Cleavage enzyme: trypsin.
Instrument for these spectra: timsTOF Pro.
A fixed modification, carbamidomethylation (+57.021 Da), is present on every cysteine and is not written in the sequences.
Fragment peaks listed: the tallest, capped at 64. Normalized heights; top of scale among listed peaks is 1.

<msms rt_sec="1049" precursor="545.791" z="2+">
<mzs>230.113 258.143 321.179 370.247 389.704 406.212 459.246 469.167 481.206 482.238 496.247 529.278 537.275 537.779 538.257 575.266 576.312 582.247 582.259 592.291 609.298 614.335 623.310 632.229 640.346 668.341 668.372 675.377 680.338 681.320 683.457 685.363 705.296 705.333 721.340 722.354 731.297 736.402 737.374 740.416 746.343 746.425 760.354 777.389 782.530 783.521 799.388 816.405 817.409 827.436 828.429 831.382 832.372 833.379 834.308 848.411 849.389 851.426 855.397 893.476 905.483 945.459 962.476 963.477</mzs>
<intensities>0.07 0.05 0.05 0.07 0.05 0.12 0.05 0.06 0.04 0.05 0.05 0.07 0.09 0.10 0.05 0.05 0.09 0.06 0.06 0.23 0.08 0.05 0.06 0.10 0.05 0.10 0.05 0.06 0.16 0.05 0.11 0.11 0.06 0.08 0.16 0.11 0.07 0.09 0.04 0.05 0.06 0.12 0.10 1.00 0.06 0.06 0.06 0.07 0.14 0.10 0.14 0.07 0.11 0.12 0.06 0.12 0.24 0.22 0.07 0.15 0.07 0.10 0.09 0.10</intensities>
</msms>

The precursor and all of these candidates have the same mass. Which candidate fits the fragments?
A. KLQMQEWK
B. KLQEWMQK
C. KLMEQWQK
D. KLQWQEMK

B = KLQEWMQK. Matches (b and y ions) = 4 for A, 8 for B, 3 for C and 4 for D.

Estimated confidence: 99%
What each peak is:
y2-NH3 258.143
b3 370.247
y3 406.212
parent-NH3²⁺ 537.275
parent-NH3²⁺ M+1 537.779
y4-NH3 575.266
y4 592.291
b5-NH3 668.341
b5 685.363
y5 721.340
b6-NH3 799.388
b6 816.405
y6-H2O 831.382
y6-NH3 832.372
y6 849.389
y7-NH3 945.459
y7 962.476
y7 M+1 963.477